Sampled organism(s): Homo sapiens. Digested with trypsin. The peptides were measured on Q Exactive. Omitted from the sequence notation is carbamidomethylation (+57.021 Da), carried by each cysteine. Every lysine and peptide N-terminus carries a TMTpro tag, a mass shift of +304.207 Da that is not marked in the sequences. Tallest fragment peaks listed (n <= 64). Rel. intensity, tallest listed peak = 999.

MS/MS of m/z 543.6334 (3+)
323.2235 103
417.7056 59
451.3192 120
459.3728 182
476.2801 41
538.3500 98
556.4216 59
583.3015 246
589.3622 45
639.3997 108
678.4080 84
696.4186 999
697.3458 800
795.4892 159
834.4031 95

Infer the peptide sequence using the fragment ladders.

Precursor m/z = 543.6334, charge = 3+, neutral mass = 1627.878 Da.

y series, read from the C-terminus, starting from water plus a proton (19.018):
y1 451.3192: +432.3014 = K(+304.21)
y2 538.3500: +87.0308 = S
y3 639.3997: +101.0497 = T
y4 696.4186: +57.0189 = G
y5 795.4892: +99.0706 = V
The last y ion falls 833.40 short of MH+, which corresponds to an unread stretch

b ions, from the N-terminus, starting at a proton (1.007):
b2 583.3015: +582.2942 = a gap that could be D + Y, or M + M(+15.99), after taking off the terminal +304.21
b3 697.3458: +114.0443 = N
b4 834.4031: +137.0573 = H

Result: [582.2942 Da]NHVGTSK, incomplete where a mass is shown.

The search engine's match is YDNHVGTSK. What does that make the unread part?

582.2942: [TMTpro]-YD, 582.297 by calculation
Calculated mass 1627.882 Da; observed 1627.878 Da.

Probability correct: 99%
Fragment ions: 696.4186 y4, 697.3458 b3, 583.3015 b2, 795.4892 y5, 451.3192 y1, 639.3997 y3, 538.3500 y2, 834.4031 b4, 678.4080 y4-18, 417.7056 b4^2